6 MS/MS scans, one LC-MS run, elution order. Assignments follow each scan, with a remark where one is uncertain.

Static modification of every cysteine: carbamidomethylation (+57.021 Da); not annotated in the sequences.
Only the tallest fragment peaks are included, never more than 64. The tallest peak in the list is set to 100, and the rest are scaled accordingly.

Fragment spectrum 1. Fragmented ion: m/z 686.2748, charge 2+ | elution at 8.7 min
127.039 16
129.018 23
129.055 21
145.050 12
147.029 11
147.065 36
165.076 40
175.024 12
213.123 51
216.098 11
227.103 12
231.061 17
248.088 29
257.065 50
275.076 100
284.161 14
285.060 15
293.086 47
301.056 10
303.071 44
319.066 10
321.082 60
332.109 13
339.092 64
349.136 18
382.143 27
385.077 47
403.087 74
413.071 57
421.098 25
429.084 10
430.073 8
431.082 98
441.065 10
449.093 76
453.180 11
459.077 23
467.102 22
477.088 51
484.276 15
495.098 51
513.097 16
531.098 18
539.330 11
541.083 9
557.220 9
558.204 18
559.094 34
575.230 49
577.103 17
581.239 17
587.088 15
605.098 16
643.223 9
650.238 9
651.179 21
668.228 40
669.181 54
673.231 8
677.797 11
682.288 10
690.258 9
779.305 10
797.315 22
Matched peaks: 248.088 (y2 +ND), 349.136 (y3 +T), 575.230 (y5 +PE), 690.258 (y6 +D), 382.143 (b3 +AYM(ox)), 453.180 (b4 +A), 581.239 (b5 +Q), 682.288 (b6 +T), 797.315 (b7 +D), 231.061 (y2-NH3), 332.109 (y3-NH3), 557.220 (y5-H2O), 558.204 (y5-NH3), 673.231 (y6-NH3), 779.305 (b7-H2O)
Candidate: AYM(ox)AQTDPETND - good
Backbone bonds with an ion: 7 of 11; Species: Homo sapiens

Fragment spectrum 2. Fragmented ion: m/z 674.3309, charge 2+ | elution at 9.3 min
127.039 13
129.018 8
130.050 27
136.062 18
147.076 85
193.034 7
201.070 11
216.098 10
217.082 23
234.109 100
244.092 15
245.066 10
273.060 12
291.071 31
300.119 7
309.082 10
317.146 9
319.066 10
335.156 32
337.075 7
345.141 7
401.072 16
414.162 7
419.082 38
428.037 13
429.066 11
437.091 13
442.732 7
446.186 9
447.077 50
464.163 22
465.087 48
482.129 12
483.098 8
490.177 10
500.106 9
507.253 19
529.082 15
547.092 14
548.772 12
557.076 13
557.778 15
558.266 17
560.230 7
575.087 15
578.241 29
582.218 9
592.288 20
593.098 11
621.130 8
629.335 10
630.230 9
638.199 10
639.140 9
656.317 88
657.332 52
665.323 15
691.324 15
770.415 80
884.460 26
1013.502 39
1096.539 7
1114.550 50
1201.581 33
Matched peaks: 147.076 (y1 +Q), 234.109 (y2 +S), 335.156 (y3 +T), 578.241 (y5 +NE), 691.324 (y6 +I), 558.266 (b5), 657.332 (b6 +V), 770.415 (b7 +I), 884.460 (b8 +N), 442.732 (b8++), 1013.502 (b9 +E), 507.253 (b9++), 1114.550 (b10 +T), 557.778 (b10++), 1201.581 (b11 +S), 130.050 (y1-NH3), 216.098 (y2-H2O), 217.082 (y2-NH3), 317.146 (y3-H2O), 446.186 (y4-H2O), 560.230 (y5-H2O), 1096.539 (b10-H2O), 548.772 (b10-H2O++), 592.288 (b11-H2O++), 629.335 (a6), 665.323 (precursor-H2O++), 244.092 (internal-NE), 345.141 (internal-NET)
Candidate: TRDGQVINETSQ - firm
Backbone bonds with an ion: 7 of 11; Species: Homo sapiens

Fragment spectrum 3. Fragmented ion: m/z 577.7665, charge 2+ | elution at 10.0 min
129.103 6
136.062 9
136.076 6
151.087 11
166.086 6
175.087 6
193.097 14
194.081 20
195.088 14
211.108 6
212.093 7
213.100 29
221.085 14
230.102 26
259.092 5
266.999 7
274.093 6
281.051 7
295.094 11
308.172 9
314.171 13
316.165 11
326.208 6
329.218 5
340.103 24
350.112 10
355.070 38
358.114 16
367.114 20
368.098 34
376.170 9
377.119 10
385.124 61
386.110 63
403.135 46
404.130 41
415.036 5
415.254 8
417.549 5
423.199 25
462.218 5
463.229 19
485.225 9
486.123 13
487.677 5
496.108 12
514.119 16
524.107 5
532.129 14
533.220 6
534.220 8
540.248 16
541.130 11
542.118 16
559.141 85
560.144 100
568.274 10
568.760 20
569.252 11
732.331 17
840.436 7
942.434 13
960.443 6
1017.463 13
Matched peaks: 213.100 (y2 +HG), 732.331 (y7), 960.443 (y9 +ID), 1017.463 (y10 +G), 195.088 (b2 +HG), 308.172 (b3 +I), 423.199 (b4 +D), 942.434 (b9), 540.248 (b10++ +H), 568.760 (precursor-H2O++), 569.252 (precursor-NH3++), 136.076 (imm Y)
Candidate: HGIDPTGTYHG - firm
Backbone bonds with an ion: 6 of 10

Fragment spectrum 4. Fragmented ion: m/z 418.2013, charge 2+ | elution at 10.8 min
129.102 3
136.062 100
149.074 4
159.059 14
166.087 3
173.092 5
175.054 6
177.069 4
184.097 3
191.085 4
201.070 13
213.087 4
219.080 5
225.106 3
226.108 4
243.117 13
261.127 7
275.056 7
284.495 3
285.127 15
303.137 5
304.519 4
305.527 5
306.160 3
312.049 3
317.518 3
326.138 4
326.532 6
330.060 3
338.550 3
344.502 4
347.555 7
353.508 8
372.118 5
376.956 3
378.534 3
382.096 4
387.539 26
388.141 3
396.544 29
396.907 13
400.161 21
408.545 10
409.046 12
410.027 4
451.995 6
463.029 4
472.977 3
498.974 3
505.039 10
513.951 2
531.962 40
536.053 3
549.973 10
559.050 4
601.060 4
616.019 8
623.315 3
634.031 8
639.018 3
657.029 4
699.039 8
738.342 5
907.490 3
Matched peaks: 173.092 (y2 +GP), 623.315 (y6), 738.342 (y7 +D), 213.087 (b2 +PD)
Candidate: PDVDVHGP - fair

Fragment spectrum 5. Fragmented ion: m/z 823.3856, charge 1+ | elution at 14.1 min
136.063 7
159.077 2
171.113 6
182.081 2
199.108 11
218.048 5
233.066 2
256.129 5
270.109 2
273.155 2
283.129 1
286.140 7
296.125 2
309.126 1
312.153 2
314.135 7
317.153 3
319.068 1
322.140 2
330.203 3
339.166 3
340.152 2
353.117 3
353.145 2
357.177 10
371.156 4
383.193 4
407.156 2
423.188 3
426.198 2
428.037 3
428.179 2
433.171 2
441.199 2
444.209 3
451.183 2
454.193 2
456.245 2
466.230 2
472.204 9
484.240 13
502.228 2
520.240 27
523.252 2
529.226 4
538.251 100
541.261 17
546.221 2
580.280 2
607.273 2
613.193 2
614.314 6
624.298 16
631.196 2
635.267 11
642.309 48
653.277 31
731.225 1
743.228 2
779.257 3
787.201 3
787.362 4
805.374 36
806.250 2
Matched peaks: 182.081 (y1 +Y), 283.129 (y2 +T), 340.152 (y3 +G), 441.199 (y4 +T), 538.251 (y5 +P), 653.277 (y6 +D), 171.113 (b2 +GI), 286.140 (b3 +D), 383.193 (b4 +P), 484.240 (b5 +T), 541.261 (b6 +G), 642.309 (b7 +T), 322.140 (y3-H2O), 423.188 (y4-H2O), 520.240 (y5-H2O), 635.267 (y6-H2O), 466.230 (b5-H2O), 523.252 (b6-H2O), 624.298 (b7-H2O), 456.245 (a5), 614.314 (a7), 805.374 (precursor-H2O), 159.077 (internal-TG), 199.108 (internal-PT), 256.129 (internal-PTG), 296.125 (internal-DPT-H2O), 314.135 (internal-DPT), 357.177 (internal-PTGT), 371.156 (internal-DPTG)
Candidate: GIDPTGTY - firm
Backbone bonds with an ion: 6 of 7

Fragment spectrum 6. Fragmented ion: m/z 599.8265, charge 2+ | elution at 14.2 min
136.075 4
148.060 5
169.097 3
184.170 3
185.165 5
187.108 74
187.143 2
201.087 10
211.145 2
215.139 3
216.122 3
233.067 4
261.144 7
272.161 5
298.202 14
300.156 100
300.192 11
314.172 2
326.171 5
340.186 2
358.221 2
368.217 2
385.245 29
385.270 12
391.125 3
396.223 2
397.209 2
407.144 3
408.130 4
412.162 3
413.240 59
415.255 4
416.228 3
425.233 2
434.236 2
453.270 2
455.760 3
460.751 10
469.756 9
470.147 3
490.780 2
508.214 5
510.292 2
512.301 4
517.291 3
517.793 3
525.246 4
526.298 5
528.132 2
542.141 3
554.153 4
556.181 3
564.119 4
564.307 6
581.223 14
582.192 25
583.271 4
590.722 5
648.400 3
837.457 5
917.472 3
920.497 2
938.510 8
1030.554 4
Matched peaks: 148.060 (y1 +E), 261.144 (y2 +I), 917.472 (y8), 1030.554 (y9 +I), 564.307 (y10++ +P), 169.097 (b2 +AP), 397.209 (b4 +ID), 837.457 (b8), 938.510 (b9 +T), 469.756 (b9++), 526.298 (b10++ +I), 920.497 (b9-H2O), 460.751 (b9-H2O++), 517.291 (b10-H2O++), 517.793 (b10-H2O++ 13C)
Candidate: APIDRVGQTIE - good
Backbone bonds with an ion: 7 of 10; Species: Homo sapiens

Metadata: Organism(s): Homo sapiens. Recorded for this sample: strain: A375; material: melanoma cells; extract: MHC class I immunopeptides (mild acid elution); method: Orbitrap Astral, data dependent acquisition. Was there a digestion step? No, the peptides were measured without protease treatment. Method used for fragmentation: HCD.